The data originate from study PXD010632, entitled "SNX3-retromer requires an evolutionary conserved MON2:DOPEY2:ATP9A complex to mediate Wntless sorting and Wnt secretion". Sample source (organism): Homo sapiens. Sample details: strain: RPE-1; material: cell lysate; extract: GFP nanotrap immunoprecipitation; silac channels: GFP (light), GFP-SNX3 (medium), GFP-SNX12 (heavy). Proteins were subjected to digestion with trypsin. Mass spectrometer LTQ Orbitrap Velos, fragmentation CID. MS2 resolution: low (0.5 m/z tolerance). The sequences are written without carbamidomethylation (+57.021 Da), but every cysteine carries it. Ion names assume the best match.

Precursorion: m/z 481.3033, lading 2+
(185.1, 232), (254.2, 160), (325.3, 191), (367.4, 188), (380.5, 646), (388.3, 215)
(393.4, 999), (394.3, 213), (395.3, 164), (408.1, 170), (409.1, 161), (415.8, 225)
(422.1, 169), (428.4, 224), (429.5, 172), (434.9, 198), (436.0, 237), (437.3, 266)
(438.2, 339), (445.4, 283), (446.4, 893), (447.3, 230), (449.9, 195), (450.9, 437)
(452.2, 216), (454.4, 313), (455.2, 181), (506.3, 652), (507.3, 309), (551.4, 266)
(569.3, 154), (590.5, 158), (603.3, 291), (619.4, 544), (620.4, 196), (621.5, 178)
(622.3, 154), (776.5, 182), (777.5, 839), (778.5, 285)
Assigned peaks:
393.4 y(3)
506.3 y(4)
619.4 y(5)
777.5 y(7)
185.1 b(2)
569.3 b(6)
254.2 b(3)-H2O
438.2 b(5)-H2O
551.4 b(6)-H2O
394.3 y(3) 13C
620.4 y(5) 13C
778.5 y(7) 13C
Best match: LASALLNQK[Label:2H(4)] - 0.98
Modified residues: a SILAC label on K9
Formula: C42H72[2H]4N12O13
Theoretical neutral mass: 960.5906 Da
Error: +1.5 ppm
Explained intensity: 40%
Cleavages seen: 4 of 8
From protein: Cytoplasmic dynein 2 heavy chain 1 (DYNC2H1, Q8NCM8)
Organism: Homo sapiens
Order not fixed by the main ion series: L1-A2, S3-A4, N7-K9